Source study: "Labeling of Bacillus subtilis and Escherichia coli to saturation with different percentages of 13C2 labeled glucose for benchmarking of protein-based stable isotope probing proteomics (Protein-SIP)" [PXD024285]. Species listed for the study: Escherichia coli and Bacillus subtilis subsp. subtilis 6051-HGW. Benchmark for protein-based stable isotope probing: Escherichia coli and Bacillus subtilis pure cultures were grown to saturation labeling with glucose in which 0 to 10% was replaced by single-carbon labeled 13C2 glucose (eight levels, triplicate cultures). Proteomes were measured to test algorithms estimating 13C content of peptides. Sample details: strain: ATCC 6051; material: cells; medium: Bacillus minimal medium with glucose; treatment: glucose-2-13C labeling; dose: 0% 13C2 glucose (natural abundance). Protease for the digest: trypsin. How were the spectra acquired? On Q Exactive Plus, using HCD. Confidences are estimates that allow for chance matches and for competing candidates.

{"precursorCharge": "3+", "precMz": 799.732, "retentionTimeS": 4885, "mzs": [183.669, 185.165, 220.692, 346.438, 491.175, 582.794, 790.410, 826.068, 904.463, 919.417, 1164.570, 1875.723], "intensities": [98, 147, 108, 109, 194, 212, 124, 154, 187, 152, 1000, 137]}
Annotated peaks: 904.463 -> y(8), 1164.570 -> y(10), 582.794 -> y(10) 2+, 790.410 -> b(7), 185.165 -> a(2), 491.175 -> int. PYDD
Likeliest peptide: VLKDYNGVENTPYDDIISDVK
Reliability: 0.60
Alternative assignments: anything else (confidence 0.40)
Observed mass: 2396.174 Da